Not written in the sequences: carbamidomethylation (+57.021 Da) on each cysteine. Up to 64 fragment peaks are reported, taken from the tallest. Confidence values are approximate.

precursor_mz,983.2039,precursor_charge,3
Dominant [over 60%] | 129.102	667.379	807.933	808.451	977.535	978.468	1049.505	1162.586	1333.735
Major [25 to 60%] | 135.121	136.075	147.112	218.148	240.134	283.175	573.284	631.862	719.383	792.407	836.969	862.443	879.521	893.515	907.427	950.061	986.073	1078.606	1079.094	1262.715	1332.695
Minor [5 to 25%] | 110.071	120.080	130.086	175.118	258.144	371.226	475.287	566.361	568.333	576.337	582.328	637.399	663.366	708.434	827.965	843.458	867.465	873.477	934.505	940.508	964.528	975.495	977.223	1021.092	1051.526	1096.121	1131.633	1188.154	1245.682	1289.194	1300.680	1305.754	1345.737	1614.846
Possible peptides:
* KELSDIAHRIVAPGKGILAADESTGSIAK, probability 99%
Mods: none; Chemical formula: C128H219N37O42; Precursor mass error: -8.1 ppm; Share of listed intensity explained: 74%; Cleavages seen: 21 of 28; Protein's organism: Homo sapiens; Order not shown by the fragments: A7-I10, P13-K15, G25-I27
Assigned peaks: 129.102 y1-H2O+ | 1333.735 b12+ | 1049.505 y11+ | 977.535 prec-NH3+++ | 807.933 y17++ | 1162.586 y12+ | 978.468 y10+ | 667.379 b12++ | 893.515 b17++ | 218.148 y2+ | 1332.695 y14+ | 950.061 b18++ | 147.112 y1+ | 283.175 int(PGK) | 792.407 y8+ | 907.427 y9+ | 573.284 b5+ | 631.862 b11++ | 836.969 b16++ | 240.134 b2-H2O+ | 1262.715 b11+ | 1078.606 b21++ | 843.458 y18++ | 663.366 y7+ | 827.965 b16-H2O++ | 1345.737 y27++ | 475.287 y5+ | 1131.633 y23++ | 566.361 int(PGKGIL) | 1614.846 y17+ | 371.226 b3+ | 1021.092 b20++ | 1188.154 y24++ | 110.071 imm H | 130.086 y1-NH3+ | 1300.680 b26-NH3++ | 940.508 y28+++ | 1245.682 y25++ | 1289.194 y26++ | 1305.754 a12+ | 576.337 y6+ | 258.144 b2+ | 582.328 b10++

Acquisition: The sample derives from Homo sapiens. Enzyme used for proteolysis: trypsin. Peptides were fragmented with HCD.